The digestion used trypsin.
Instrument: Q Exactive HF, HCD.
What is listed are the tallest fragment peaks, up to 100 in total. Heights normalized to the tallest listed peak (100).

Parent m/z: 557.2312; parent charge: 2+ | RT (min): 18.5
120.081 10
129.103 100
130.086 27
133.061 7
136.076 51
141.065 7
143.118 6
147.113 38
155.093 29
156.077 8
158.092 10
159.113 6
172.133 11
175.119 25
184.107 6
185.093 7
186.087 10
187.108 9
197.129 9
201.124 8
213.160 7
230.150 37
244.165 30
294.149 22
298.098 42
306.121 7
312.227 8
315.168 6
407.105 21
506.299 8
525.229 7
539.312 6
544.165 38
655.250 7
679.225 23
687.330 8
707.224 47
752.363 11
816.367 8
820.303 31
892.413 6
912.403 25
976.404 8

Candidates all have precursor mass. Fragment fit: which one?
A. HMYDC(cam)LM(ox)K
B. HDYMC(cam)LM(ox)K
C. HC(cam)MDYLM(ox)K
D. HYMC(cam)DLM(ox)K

C
Matched b and y fragment ions: 5 for A, 5 for B, 8 for C and 5 for D.

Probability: 0.99
Annotation: 129.103 y1-H2O, 130.086 y1-NH3, 136.076 Imm-Y, 147.113 y1, 230.150 y2-CH4SO, 294.149 y2, 298.098 b2, 407.105 int. C(cam)MD, 506.299 y4-CH4SO, 525.229 precursor-CH4SO 2+, 544.165 b4, 707.224 b5, 752.363 y6-CH4SO, 816.367 y6, 820.303 b6, 976.404 y7